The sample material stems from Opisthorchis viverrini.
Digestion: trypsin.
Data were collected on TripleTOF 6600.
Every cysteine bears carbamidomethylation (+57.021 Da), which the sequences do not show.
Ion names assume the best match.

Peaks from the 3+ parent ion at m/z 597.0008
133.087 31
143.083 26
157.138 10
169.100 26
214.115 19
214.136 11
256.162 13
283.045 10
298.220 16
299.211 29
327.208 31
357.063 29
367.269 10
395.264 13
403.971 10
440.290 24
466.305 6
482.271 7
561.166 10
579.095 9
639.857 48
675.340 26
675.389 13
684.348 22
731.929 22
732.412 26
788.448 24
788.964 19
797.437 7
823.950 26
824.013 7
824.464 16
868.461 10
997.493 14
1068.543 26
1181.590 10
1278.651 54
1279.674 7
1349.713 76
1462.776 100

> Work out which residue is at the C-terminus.
Arginine (R).

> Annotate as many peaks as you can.
143.08	b(2)
169.10	int. AP
214.12	b(3)
256.16	int. AAL
299.21	a(4)
327.21	b(4)
395.26	int. LLAP
440.29	b(5)
639.86	y(12)++
675.34	y(13)++
684.35	y(6)
731.93	y(14)++
788.45	y(15)++
797.44	y(7)
823.95	y(16)++
824.46	y(16)++ isotope
868.46	y(8)
997.49	y(9)
1068.54	y(10)
1181.59	y(11)
1278.65	y(12)
1279.67	y(12) isotope
1349.71	y(13)
1462.78	y(14)

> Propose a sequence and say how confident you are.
{"AAALLAPLAEALGHDLSR": "firm"}